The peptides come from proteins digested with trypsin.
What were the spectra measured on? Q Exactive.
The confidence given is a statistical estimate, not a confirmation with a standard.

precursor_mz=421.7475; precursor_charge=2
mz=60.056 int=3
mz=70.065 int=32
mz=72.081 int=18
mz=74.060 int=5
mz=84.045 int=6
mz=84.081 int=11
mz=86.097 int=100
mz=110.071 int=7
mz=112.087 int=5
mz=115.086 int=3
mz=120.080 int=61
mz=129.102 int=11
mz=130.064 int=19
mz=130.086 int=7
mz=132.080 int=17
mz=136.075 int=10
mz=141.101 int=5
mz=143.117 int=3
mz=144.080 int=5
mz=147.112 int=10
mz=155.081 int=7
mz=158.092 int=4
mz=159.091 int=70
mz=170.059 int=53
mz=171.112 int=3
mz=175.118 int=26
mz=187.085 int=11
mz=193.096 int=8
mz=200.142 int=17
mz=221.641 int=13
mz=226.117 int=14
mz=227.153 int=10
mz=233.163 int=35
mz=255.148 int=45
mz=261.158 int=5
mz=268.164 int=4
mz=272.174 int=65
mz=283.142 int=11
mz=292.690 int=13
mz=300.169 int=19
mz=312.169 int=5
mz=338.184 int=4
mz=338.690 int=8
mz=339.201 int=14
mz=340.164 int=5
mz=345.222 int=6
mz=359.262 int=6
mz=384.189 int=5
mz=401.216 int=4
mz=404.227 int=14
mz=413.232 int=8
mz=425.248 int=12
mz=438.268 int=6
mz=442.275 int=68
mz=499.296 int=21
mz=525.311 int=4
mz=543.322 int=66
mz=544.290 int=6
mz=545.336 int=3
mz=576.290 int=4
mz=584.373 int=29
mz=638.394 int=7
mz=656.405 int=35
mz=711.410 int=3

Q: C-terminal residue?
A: R (arginine).

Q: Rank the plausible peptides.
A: WLTPGLR - 99%

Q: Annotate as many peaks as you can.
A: y1 +R at 175.118, y3 +GL at 345.222, y4 +P at 442.275, y4^2 at 221.641, y5 +T at 543.322, y6 +L at 656.405, b2 +WL at 300.169, b3 +T at 401.216, y1-NH3 at 158.092, y4-NH3 at 425.248, y5-H2O at 525.311, y6-H2O at 638.394, a2 at 272.174, precursor-NH3^2 at 413.232, int(GL-CO) at 143.117, int(PG) at 155.081, int(GL) at 171.112, int(PGL) at 268.164, Imm-P at 70.065, Imm-T at 74.060, Imm-L/I at 86.097, Imm-R-NH3 at 112.087, Imm-W at 159.091

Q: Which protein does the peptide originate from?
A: B30.2/SPRY domain-containing protein (A0A671XCN8), residues 1137 to 1143 (not unique: other genes encoding it, 79).

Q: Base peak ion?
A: m/z 86.097 represents Imm-L/I, namely the immonium ion of leucine or isoleucine.

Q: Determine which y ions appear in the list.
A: y1, y3, y4, y5 and y6.

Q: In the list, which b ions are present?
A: b2 and b3.